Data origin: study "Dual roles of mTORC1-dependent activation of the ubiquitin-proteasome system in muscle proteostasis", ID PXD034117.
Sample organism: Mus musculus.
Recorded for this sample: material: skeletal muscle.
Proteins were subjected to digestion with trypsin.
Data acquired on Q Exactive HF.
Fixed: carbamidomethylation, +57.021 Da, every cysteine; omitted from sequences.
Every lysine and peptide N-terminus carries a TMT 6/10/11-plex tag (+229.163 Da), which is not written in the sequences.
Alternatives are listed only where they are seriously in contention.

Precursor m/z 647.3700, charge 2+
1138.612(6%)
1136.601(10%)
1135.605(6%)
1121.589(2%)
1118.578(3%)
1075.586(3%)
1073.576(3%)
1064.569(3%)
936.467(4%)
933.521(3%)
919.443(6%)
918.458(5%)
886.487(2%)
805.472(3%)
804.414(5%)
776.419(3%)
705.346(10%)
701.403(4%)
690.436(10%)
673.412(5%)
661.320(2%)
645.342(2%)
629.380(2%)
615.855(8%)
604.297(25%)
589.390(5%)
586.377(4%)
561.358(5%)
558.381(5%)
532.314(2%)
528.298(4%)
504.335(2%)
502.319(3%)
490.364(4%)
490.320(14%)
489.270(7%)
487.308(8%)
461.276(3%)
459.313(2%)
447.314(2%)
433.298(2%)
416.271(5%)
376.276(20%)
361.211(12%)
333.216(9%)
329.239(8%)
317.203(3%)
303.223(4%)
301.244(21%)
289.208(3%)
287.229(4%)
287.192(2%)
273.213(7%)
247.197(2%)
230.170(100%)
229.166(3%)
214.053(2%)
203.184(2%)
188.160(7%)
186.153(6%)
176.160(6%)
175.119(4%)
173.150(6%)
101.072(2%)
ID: MQDTVNK - 99%
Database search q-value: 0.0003; From protein: CAP-Gly domain-containing linker protein 1 (Clip1, Q922J3); Protein positions: 827-833; Measured neutral mass: 1292.725 Da; Stretches of unproven order: none
Identified fragments:
tag ion 230.17
b3 604.30
y1 376.28
y2 490.32
b1 361.21
y4 690.44
b4 705.35
a1 333.22
b2 489.27
b5 804.41
b6 918.46
y4-NH3 673.41
y3 589.39
y6 933.52
a5 776.42
a2 461.28
immonium Q 101.07